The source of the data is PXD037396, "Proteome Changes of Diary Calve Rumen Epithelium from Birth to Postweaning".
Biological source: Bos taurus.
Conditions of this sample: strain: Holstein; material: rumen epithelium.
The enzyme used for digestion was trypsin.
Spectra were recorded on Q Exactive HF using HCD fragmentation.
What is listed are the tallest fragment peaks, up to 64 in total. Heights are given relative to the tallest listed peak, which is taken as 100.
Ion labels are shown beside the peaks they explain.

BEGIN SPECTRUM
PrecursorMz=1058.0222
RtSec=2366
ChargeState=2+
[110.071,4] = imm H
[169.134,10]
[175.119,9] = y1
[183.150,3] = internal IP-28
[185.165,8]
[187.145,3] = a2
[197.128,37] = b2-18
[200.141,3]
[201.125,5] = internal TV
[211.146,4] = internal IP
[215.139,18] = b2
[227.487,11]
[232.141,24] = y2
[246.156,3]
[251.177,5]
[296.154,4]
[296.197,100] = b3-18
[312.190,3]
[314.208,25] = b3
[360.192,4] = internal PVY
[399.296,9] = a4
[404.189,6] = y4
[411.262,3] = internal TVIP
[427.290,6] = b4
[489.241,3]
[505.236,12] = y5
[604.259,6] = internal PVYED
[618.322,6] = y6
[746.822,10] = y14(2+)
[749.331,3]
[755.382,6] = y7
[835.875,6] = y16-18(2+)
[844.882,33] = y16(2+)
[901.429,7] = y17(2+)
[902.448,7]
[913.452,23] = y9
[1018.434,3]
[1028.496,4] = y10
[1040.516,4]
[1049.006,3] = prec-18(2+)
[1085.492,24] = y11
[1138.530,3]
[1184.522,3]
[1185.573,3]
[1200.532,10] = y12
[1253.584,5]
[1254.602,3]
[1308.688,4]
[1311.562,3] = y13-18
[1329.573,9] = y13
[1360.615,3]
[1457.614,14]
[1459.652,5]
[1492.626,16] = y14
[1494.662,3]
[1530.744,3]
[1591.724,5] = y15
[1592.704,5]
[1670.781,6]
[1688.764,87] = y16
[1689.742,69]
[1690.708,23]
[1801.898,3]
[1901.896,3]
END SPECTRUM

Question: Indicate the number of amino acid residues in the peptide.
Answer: 20 amino acid residues.

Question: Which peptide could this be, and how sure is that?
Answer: {"ITVIPVYEDGDGTHLTGN[Deamidated]GR": "98%"}

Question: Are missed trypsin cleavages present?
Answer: No missed cleavages.

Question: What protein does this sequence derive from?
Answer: Collagen alpha-1(XII) chain (COL12A1, F1N401), residues 2095 to 2114.